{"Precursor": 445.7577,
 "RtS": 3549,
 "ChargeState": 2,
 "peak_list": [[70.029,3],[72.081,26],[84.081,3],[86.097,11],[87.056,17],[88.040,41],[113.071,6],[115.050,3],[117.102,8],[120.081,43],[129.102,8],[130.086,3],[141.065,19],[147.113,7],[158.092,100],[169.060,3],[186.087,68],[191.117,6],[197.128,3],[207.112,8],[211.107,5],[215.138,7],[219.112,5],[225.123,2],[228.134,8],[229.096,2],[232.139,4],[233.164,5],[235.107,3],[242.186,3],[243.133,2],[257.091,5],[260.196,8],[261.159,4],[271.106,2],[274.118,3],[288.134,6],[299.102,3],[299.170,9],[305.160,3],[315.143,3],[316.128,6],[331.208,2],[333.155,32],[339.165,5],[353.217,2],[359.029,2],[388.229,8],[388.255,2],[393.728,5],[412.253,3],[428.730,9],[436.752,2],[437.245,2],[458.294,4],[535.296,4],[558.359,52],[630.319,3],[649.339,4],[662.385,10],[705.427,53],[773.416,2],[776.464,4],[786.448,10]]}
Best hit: NAFLGQLK, near certain, 99%
Elemental formula: C41H67N11O11
Theoretical neutral mass: 889.5022 Da
Precursor mass error: -1.5 ppm
Bonds covered: 6 of 7
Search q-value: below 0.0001
Source protein: Large subunit ribosomal protein L3 (CNAG_01884, J9VXE8)
Species: Cryptococcus neoformans
Neutral mass: 889.501 Da
Residues the ladder does not order: L4-G5
Peak identities:
* 84.08 = imm. K-NH3
* 86.10 = imm. L/I
* 87.06 = a1
* 120.08 = imm. F
* 129.10 = y1-H2O
* 130.09 = y1-NH3
* 147.11 = y1
* 158.09 = a2
* 169.06 = b2-NH3
* 186.09 = b2
* 191.12 = int(AF-CO)
* 219.11 = int(AF)
* 233.16 = int(FL-CO)
* 242.19 = y2-H2O
* 260.20 = y2
* 261.16 = int(FL)
* 299.17 = int(LGQ)
* 305.16 = a3
* 315.14 = b3-H2O
* 316.13 = b3-NH3
* 333.16 = b3
* 353.22 = y6(2+)
* 388.26 = y3
* 412.25 = int(LGQL)
* 436.75 = p-H2O(2+)
* 437.25 = p-NH3(2+)
* 558.36 = y5
* 705.43 = y6
* 776.46 = y7

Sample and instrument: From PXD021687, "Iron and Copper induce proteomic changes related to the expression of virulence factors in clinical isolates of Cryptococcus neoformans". The sample was prepared from Cryptococcus neoformans VNI. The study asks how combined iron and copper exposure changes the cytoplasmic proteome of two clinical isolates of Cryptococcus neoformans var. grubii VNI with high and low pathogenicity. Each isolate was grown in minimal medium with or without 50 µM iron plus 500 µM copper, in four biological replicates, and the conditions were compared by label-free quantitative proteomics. Sample conditions: strain: clinical isolate 2807 (VNI); material: cytoplasmic protein extract of yeast cells; medium: minimal medium. The peptides come from proteins digested with trypsin. The instrument was Q Exactive HF.